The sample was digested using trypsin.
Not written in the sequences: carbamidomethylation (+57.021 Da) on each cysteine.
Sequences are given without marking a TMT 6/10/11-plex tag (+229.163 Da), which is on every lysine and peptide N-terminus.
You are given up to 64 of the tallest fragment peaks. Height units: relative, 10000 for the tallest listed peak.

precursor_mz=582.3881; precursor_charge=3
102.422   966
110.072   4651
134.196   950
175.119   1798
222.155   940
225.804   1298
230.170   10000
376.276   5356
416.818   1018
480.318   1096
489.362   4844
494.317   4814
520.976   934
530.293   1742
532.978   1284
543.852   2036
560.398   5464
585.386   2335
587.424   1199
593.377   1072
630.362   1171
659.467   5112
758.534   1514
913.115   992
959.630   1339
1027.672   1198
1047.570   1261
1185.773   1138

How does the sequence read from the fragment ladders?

Precursor record: m/z 582.3881 | charge 3+ | neutral mass 1744.142 Da.

Here is the y series, read from the C-terminus and starting from water plus a proton (19.018):
y1 376.276: +357.258 = K(+229.16)
y2 489.362: +113.086 = L/I
y3 560.398: +71.036 = A
y4 659.467: +99.069 = V
y5 758.534: +99.067 = V
How far from the last y ion to MH+? 986.62 = a stretch of undetermined residues

b-ion ladder, read starting at the N-terminus, from a single proton (1.007):
b1 587.424: +586.417 = K(+229.16) with the terminal +229.16
b 1185.773: +598.349 = a stretch of undetermined residues
Gap from the last b ion to MH+ - H2O: 541.37 = a stretch of undetermined residues

Given the precursor mass, the b ion at 587.424 and the y ion at 758.534 break bonds that are 400.20 apart: a stretch of undetermined residues

Putting the steps together: K<400.20>VVALK. This is not a full sequence. L = Leu or Ile.

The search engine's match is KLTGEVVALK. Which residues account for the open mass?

Gap 400.20 -> LTGE (400.196)
Calculated mass 1744.143 Da; observed 1744.142 Da.

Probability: 0.99
Marked peaks:
ion	m/z
y1 +K	376.276
y2 +L	489.362
y3 +A	560.398
y4 +V	659.467
y5 +V	758.534
b1 +K	587.424
b5^2	494.317
b6^2 +V	543.852
b7 +V	1185.773
b7^2	593.377
tag ion	230.170